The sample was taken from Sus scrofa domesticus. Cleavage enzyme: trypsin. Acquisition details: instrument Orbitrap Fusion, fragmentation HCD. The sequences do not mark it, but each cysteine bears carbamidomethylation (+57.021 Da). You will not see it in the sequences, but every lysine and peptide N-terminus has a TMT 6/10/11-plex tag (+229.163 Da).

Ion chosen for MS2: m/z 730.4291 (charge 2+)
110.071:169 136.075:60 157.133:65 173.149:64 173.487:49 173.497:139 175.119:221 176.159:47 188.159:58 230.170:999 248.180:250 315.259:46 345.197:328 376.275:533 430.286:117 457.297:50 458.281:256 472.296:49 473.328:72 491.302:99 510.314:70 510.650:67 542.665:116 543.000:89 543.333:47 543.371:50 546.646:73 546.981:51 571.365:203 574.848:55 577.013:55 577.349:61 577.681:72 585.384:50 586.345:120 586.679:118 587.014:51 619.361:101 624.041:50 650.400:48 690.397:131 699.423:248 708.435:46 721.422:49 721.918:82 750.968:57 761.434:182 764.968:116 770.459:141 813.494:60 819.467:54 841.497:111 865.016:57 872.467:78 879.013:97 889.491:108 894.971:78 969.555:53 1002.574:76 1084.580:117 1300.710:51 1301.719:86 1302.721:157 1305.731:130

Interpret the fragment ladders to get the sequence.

A neutral mass of 1458.844 Da follows from the precursor at m/z 730.4291 with charge 2+.

Reading the y ions from the C-terminus, with water plus a proton (19.018) as the start:
y1 376.275: +357.257 = K(+229.16)
y2 491.302: +115.027 = D
y3 619.361: +128.059 = Q
y4 690.397: +71.036 = A
y5 761.434: +71.037 = A
y6 889.491: +128.057 = Q
y7 1002.574: +113.083 = L/I
From: last y ion; to: whole peptide (MH+); difference: 457.28 = a mass that would fit D + L/I, or E + V, after taking off the terminal +229.16

b ions, from the N-terminus, starting at a proton (1.007):
b1 345.197: +344.190 = D with the terminal +229.16
b2 458.281: +113.084 = L/I
b3 571.365: +113.084 = L/I
b4 699.423: +128.058 = Q
b5 770.459: +71.036 = A
b6 841.497: +71.038 = A
b7 969.555: +128.058 = Q
b8 1084.580: +115.025 = D
Mass difference, last b ion to MH+ minus H2O: 357.26 = K(+229.16)

matched_peptide = DLLQAAQDK; calculated_mass = 1458.845 Da. The steps do not tell L from I, so the letters chosen there are not shown by the ladders.

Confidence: very strong, 99%
Assignments: 376.275 y1; 491.302 y2; 619.361 y3; 690.397 y4; 761.434 y5; 889.491 y6; 1002.574 y7; 345.197 b1; 458.281 b2; 571.365 b3; 699.423 b4; 770.459 b5; 841.497 b6; 969.555 b7; 1084.580 b8; 872.467 y6-NH3; 430.286 a2; 543.371 a3; 721.422 precursor-H2O²⁺; 721.918 precursor-NH3²⁺; 230.170 whole tag